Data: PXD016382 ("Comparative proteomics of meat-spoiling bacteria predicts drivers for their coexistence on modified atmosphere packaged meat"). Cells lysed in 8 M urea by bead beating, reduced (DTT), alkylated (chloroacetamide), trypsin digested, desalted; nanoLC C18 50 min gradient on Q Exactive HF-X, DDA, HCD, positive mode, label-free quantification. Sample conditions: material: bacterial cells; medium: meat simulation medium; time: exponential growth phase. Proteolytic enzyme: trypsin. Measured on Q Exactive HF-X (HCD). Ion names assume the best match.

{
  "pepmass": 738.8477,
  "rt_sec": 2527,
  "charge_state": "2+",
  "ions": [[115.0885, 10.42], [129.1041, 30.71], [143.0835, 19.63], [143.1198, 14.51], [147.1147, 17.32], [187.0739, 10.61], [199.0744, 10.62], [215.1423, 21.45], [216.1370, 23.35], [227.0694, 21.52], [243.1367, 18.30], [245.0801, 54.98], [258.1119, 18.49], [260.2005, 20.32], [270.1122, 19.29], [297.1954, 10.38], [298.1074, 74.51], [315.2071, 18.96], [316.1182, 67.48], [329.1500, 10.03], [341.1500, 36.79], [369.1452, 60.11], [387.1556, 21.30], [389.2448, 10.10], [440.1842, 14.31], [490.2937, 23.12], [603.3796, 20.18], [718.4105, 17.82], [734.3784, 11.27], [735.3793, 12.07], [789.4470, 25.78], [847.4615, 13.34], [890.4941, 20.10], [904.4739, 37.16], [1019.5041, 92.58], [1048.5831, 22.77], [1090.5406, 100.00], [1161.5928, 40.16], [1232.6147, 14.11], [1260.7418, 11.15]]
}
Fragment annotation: 147.11 (y1), 260.20 (y2), 389.24 (y3), 490.29 (y4), 603.38 (y5), 718.41 (y6), 789.45 (y7), 904.47 (y8), 1019.50 (y9), 1090.54 (y10), 1232.61 (y12), 245.08 (b2), 316.12 (b3), 387.16 (b4), 129.10 (y1-H2O), 227.07 (b2-H2O), 298.11 (b3-H2O), 369.15 (b4-H2O), 440.18 (b5-H2O), 115.09 (internal AA-CO), 143.08 (internal AA), 187.07 (internal DA), 215.14 (internal LT), 243.14 (internal EL), 258.11 (internal DAA), 329.15 (internal DAAA)
Call: EDAAADDADLTELK
Est. probability: 99%
Modifications: none; Molecular formula: C60H97N15O28; Monoisotopic mass: 1475.6627 Da; Bonds covered: 12 of 13; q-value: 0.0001; Taxon: Leuconostoc gasicomitatum; Observed mass: 1475.681 Da; Stretches of unproven order: E1-D2